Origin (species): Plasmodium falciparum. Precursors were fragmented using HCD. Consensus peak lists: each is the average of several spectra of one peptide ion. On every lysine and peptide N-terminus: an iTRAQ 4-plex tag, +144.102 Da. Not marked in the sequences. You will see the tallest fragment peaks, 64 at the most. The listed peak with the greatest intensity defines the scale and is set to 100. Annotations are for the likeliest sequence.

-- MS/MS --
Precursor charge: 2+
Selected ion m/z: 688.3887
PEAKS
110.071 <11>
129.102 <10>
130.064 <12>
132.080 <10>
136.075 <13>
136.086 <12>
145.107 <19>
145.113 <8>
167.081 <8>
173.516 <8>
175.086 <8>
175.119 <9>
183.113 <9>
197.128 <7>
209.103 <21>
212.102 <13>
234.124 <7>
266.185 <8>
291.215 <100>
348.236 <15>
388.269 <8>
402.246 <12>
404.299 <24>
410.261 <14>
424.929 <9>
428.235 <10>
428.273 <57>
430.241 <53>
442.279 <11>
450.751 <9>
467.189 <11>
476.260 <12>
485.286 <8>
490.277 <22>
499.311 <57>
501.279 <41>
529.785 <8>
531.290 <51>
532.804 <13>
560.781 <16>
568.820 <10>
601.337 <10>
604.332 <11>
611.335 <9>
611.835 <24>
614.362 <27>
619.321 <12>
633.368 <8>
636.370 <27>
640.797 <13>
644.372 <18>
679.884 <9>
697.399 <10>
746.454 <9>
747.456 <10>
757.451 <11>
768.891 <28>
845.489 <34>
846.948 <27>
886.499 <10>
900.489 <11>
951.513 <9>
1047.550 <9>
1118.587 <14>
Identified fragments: 175.119 (y(1) +R), 490.277 (y(3) +W[Oxidation]I), 619.321 (y(4) +E), 845.489 (y(6) +LL), 1047.550 (y(8) +SD), 1118.587 (y(9) +A), 531.290 (b(4)), 644.372 (b(5) +L), 757.451 (b(6) +L), 886.499 (b(7) +E), 388.269 (a(3)), 679.884 (precursor-NH3(2+)), 145.107 (cleaved tag)
Proposed sequence: LASDLLEW[Oxidation]IR (99%)
Share of listed intensity explained: 20%; Bond coverage: 7 of 9